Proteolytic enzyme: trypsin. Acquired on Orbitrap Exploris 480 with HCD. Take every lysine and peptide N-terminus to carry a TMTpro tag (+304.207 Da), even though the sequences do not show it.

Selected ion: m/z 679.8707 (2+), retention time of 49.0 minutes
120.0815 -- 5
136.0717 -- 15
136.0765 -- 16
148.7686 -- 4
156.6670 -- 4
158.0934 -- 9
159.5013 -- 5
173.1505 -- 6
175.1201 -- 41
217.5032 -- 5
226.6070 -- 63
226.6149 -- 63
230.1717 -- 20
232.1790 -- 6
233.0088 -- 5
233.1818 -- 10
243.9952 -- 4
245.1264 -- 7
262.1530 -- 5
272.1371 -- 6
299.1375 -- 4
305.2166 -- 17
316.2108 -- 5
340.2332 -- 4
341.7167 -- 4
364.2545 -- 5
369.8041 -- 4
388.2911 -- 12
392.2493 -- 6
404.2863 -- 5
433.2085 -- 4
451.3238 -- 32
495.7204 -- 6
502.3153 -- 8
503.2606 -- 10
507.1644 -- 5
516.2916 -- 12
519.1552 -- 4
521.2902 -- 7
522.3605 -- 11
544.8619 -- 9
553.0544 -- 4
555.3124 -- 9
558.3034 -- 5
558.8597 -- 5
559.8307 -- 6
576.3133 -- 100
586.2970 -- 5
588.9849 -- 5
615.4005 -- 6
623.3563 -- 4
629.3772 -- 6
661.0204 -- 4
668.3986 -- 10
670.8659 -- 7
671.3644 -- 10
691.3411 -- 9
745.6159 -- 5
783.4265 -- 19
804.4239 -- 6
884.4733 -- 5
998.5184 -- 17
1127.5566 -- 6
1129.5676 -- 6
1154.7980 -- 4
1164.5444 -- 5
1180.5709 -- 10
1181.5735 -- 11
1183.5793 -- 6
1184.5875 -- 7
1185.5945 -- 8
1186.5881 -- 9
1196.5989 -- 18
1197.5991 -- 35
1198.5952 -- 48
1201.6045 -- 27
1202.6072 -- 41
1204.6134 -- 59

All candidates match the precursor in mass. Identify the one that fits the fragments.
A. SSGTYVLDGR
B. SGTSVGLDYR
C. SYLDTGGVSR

SYLDTGGVSR, candidate C. In terms of matched b and y ions, the counts are 2 for A, 2 for B and 11 for C.

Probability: 99%
Marked peaks:
y1+ 175.1201
y2+ 262.1530
y6+ 576.3133
y7+ 691.3411
y8+ 804.4239
b1+ 392.2493
b2+ 555.3124
b3+ 668.3986
b4+ 783.4265
b5+ 884.4733
b7+ 998.5184
y1-NH3+ 158.0934
y2-NH3+ 245.1264
y6-H2O+ 558.3034
a1+ 364.2545
precursor-H2O++ 670.8659
imm Y 136.0765
whole tag 305.2166
precursor-H2O++ M+1 671.3644